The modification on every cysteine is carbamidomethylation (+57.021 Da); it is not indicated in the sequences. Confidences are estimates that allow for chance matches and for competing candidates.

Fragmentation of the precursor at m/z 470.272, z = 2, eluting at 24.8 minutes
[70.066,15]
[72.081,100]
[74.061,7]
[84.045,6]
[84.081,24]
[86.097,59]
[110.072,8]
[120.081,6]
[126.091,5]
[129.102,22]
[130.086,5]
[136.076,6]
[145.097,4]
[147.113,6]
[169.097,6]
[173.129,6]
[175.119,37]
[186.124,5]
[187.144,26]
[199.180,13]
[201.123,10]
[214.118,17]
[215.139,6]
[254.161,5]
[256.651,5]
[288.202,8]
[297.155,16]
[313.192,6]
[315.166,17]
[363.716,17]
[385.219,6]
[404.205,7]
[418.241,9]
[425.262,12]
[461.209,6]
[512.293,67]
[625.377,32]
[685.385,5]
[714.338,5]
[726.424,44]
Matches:
* GGVTISHLR [99%]
Mods: none; Formula: C40H70N14O12; Calculated monoisotopic mass: 938.5298 Da; Matched intensity: 76%; Specificity: one end was not made by the enzyme
Fragment assignments:
175.119 → y1
288.202 → y2
425.262 → y3
512.293 → y4
256.651 → y4++
625.377 → y5
313.192 → y5++
726.424 → y6
363.716 → y6++
214.118 → b3
315.166 → b4
297.155 → b4-H2O
186.124 → a3
173.129 → internal VT-CO
187.144 → internal TI-CO
201.123 → internal VT
215.139 → internal TI
72.081 → immonium V
74.061 → immonium T
86.097 → immonium L/I
110.072 → immonium H

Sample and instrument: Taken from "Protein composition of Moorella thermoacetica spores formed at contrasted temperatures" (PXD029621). The sample comes from Moorella thermoacetica ATCC 39073. Recorded for this sample: strain: ATCC 39073; material: spores; treatment: sporulation at 55 °C; medium: meat liver agar; extract: total spore protein extract. The protease here was trypsin. The instrument was Exactive Plus, and the fragmentation method was HCD.